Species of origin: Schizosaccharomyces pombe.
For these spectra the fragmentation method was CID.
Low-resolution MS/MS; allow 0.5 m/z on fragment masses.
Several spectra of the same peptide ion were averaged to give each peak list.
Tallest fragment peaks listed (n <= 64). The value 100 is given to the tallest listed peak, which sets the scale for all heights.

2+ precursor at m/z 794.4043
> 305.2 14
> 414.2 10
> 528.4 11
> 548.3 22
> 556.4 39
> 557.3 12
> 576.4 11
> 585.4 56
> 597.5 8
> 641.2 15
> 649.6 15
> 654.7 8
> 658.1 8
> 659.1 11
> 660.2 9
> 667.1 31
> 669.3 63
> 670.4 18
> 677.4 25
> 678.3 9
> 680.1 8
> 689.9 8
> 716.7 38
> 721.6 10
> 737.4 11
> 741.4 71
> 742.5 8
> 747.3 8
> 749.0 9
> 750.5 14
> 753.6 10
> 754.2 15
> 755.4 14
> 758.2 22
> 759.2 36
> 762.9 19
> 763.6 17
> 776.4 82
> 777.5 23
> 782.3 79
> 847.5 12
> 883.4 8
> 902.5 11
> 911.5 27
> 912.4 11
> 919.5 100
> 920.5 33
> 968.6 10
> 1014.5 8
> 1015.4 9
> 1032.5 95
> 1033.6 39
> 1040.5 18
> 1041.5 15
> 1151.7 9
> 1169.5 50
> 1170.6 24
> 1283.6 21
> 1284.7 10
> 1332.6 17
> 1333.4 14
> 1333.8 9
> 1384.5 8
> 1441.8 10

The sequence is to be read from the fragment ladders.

The neutral mass is 1586.794 Da for the 2+ precursor at m/z 794.4043.

y ions read from the C-terminal end; the starting point is water plus a proton (19.018):
y? 305.2: +286.2 = unidentified residues
y? 548.3: +243.1 = tentatively D + K/Q, or E + N, or G + W, or R + S, order unknown
y? 677.4: +129.1 = E
y? 919.5: +242.1 = tentatively E + L/I, or K/Q + N, order unknown
y? 1032.5: +113.0 = L/I
y? 1169.5: +137.0 = H
y? 1332.6: +163.1 = Y
From the end of the y ladder to the whole peptide (MH+): 255.2 = tentatively R + V, order unknown

Beginning at a proton (1.007), read the b ions from the N-terminus:
b? 556.4: +555.4 = unidentified residues
b? 669.3: +112.9 = L/I
b? 782.3: +113.0 = L/I
b? 911.5: +129.2 = E
b? 1040.5: +129.0 = E
b? 1283.6: +243.1 = tentatively D + K/Q, or E + N, or G + W, or R + S, order unknown
b? 1384.5: +100.9 = T
b? 1441.8: +57.3 = G
From the last b ion to the whole peptide (MH+, less water): 128.0 = K/Q

These singly charged ions give only part of the sequence: [255.2 Da]YHLLEE[243.1 Da]TG(K/Q). Leu and Ile weigh the same, so both are written L.

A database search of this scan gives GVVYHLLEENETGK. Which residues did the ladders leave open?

GVV accounts for the 255.2 gap (calc. 255.158).
NE accounts for the 243.1 gap (calc. 243.086).
Total: 1586.794 Da calculated, 1586.794 Da from the precursor.

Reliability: 0.99
Peaks accounted for: {"y_3": 305.2, "y_5": 548.3, "y_6": 677.4, "y_8": 919.5, "y_9": 1032.5, "y_10": 1169.5, "y_10^2": 585.4, "y_11": 1332.6, "y_11^2": 667.1, "y_12^2": 716.7, "b_5": 556.4, "b_6": 669.3, "b_7": 782.3, "b_8": 911.5, "b_9": 1040.5, "b_11": 1283.6, "b_12": 1384.5, "b_13": 1441.8, "y_9-H2O": 1014.5, "y_9-NH3": 1015.4, "y_11-H2O^2": 658.1, "a_5": 528.4, "b_5 M+1": 557.3, "b_6 M+1": 670.4, "y_6 M+1": 678.3, "b_8 M+1": 912.4, "y_8 M+1": 920.5, "y_9 M+1": 1033.6, "b_9 M+1": 1041.5, "y_10 M+1": 1170.6, "b_11 M+1": 1284.7, "y_11 M+1": 1333.4}